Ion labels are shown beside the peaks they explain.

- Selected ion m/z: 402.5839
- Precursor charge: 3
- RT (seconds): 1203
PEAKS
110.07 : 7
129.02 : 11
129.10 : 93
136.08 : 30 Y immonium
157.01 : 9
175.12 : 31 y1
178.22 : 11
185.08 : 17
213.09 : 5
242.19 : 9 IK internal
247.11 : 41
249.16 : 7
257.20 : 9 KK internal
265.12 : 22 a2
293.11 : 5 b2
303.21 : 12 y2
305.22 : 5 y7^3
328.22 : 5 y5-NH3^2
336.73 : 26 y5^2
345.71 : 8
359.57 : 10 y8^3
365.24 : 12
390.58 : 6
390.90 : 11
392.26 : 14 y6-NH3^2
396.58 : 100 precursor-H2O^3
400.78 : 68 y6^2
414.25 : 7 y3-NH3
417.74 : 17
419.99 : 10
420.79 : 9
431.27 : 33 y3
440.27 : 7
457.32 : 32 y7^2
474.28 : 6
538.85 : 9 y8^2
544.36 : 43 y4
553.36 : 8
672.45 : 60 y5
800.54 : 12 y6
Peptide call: EYIKKIQKR [0.99]
Mods: none | Monoisotopic mass: 1204.7292 Da | Mass error: +0.6 ppm | Backbone bonds with an ion: 8 of 8 | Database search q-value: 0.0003 | Protein match: Sperm flagellar protein 2 (SPEF2, Q9C093) | Stretches of unproven order: none

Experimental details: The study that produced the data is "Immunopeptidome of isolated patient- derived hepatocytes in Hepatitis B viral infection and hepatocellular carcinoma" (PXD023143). The sample is from Homo sapiens. Experimental condition: extract: HLA-I bound peptides (immunoprecipitation). Digestion enzyme: none used. The instrument in this experiment was Orbitrap Fusion Lumos; ions were fragmented by HCD.